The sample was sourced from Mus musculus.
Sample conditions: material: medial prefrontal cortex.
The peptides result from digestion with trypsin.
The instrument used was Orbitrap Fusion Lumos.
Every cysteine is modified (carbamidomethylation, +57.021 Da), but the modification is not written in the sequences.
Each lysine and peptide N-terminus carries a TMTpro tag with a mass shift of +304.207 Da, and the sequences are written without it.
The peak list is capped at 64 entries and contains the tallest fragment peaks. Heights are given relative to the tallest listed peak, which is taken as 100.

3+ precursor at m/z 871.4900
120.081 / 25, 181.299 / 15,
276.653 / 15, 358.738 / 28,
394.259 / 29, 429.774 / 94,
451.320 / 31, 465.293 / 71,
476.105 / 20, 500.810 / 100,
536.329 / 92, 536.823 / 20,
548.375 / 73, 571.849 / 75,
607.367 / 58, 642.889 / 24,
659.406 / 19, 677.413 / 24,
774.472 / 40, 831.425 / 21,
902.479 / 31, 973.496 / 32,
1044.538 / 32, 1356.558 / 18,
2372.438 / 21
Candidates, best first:
- LLQGAAAAAAAAAAAAAAATATGTAGPR [tentative]
Precursor neutral mass: 2611.448 Da
Peak identities:
  831.425 y9
  902.479 y10
  973.496 y11
  1044.538 y12